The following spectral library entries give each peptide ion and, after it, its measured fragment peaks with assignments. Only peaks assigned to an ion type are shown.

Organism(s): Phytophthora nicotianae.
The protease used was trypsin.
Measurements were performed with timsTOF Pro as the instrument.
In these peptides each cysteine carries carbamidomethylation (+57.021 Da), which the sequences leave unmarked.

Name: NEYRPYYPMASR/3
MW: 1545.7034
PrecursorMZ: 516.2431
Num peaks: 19
281.147 5 y5++
464.230 21 y4
544.253 2 y5-NH3
546.232 2 b4-NH3
561.283 100 y5
643.306 3 y10-H2O++
660.321 3 b5
724.349 6 y6
795.381 20 a6
806.351 19 b6-NH3
823.375 38 b6
958.443 10 a7
969.425 7 b7-NH3
984.453 6 y8
986.441 35 b7
1140.566 6 y9
1303.620 76 y10
1414.660 9 y11-H2O
1432.670 33 y11
Posterior probability: 99%

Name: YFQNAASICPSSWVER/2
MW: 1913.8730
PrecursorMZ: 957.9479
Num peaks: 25
304.162 1 y2
589.307 1 y4
607.252 1 b5-NH3
624.279 7 b5
667.324 2 a6
676.349 1 y5
678.294 3 b6-NH3
695.317 10 b6
754.353 1 a7
763.370 3 y6
765.329 2 b7-NH3
782.345 3 b7
860.431 14 y7
877.421 7 b8-H2O
895.432 8 b8
1020.458 21 y8
1038.447 2 b9-NH3
1055.471 6 b9
1133.545 5 y9
1220.571 11 y10
1291.621 5 y11
1476.713 2 y13
1604.754 8 y14
1751.802 1 y15
1914.885 100 parent
Posterior probability: 99%

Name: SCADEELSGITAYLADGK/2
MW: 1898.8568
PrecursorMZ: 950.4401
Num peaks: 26
390.197 3 y4
503.282 3 y5
545.174 1 b5-H2O
563.176 3 b5
666.348 6 y6
674.204 2 b6-H2O
692.217 8 b6
737.385 6 y7
777.311 2 a7
787.301 4 b7-H2O
805.305 12 b7
838.434 13 y8
864.338 2 a8
874.326 2 b8-H2O
892.337 4 b8
931.341 2 b9-H2O
941.435 2 parent-H2O++
1008.537 15 y10
1044.433 2 b10-H2O
1062.440 5 b10
1095.569 18 y11
1208.655 7 y12
1216.508 4 b12-H2O
1234.534 1 b12
1337.705 3 y13
1899.867 100 parent
Posterior probability: 99%

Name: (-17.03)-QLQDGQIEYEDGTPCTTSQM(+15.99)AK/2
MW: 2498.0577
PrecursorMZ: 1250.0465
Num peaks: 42
353.188 2 b3
365.187 3 y3
468.213 4 b4
493.245 3 y4
525.236 7 b5
580.278 15 y5
635.286 5 b6-H2O
636.266 2 b6-NH3
653.292 32 b6
681.329 9 y6
738.380 4 a7
748.363 2 b7-H2O
749.351 4 b7-NH3
766.376 57 b7
782.377 10 y7
877.416 4 b8-H2O
895.419 47 b8
942.405 2 y8
1007.933 1 y18-NH3++
1039.458 100 y9
1041.460 11 b9-NH3
1058.484 26 b9
1140.506 8 y10
1187.529 14 b10
1197.532 14 y11
1294.544 2 y12-H2O
1302.568 8 b11
1312.555 12 y12
1359.579 2 b12
1423.596 2 y13-H2O
1432.639 2 a13
1441.613 13 y13
1460.634 22 b13
1604.673 11 y14
1846.803 3 y16
1974.851 8 y17
2031.870 7 y18
2129.871 2 y19-NH3
2146.912 9 y19
2256.985 2 y20-H2O
2274.964 5 y20
2499.077 73 parent
Posterior probability: 99%

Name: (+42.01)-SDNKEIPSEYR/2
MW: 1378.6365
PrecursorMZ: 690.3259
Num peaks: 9
599.233 1 b5-NH3
616.257 3 b5
651.312 10 y5
729.348 3 b6
764.398 3 y6
893.438 7 y7
1042.457 3 b9
1135.576 2 y9
1379.648 100 parent
Posterior probability: 99%